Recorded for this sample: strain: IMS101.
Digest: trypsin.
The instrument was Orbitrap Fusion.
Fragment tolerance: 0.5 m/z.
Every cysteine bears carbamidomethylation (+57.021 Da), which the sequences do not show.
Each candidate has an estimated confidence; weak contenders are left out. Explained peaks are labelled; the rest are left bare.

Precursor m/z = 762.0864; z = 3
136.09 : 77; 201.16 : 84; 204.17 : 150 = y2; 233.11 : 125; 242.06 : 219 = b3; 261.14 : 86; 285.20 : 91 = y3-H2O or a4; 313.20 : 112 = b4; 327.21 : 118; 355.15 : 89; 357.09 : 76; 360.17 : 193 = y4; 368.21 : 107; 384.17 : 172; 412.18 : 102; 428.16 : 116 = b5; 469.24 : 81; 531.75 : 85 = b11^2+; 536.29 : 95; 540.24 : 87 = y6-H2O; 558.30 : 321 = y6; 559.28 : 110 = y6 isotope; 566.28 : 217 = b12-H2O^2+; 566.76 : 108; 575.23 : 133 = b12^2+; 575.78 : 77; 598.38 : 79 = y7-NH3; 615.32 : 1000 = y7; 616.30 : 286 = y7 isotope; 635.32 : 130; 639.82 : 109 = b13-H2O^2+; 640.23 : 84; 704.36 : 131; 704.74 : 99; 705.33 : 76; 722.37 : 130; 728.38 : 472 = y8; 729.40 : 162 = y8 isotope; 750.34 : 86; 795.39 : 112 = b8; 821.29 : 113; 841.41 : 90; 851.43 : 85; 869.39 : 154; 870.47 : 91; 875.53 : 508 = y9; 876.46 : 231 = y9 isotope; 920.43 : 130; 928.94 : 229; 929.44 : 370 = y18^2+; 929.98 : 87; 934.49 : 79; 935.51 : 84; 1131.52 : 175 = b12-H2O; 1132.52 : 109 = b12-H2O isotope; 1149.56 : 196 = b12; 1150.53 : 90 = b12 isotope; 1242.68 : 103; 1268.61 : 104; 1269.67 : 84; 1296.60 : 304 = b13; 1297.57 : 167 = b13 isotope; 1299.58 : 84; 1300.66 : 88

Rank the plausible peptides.
AGLADPNRPVASFIFLGPTGVGK
ID confidence: high
Other candidates: none in contention

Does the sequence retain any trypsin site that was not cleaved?
No.